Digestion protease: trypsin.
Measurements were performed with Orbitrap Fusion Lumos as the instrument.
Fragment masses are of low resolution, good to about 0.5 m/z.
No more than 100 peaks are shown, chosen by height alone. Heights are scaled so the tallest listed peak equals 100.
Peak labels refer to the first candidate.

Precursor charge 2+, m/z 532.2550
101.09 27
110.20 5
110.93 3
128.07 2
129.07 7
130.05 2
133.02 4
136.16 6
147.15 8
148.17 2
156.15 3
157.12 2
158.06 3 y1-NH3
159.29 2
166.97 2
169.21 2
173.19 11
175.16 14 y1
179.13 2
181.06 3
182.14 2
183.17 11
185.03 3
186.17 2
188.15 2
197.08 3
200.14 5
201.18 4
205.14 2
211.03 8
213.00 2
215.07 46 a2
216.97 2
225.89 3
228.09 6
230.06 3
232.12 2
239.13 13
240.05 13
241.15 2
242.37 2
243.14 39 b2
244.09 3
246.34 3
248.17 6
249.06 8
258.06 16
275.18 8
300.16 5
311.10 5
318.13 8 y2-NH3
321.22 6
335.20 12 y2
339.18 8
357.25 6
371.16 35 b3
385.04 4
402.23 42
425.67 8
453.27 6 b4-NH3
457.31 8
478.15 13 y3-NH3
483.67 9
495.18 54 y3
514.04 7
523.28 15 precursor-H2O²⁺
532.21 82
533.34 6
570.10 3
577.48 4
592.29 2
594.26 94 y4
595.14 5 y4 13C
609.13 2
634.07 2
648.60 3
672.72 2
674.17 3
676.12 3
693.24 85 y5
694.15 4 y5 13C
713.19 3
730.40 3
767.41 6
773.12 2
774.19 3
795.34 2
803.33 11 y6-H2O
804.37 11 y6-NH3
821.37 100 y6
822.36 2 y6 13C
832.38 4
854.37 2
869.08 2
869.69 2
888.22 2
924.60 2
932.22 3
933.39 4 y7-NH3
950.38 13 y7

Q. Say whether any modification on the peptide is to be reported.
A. Yes: carbamidomethylation on C6 and carbamidomethylation on C7.

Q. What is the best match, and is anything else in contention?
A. IEQVVC[+57.0215]C[+57.0215]R
ID confidence: high
Other contenders: none in contention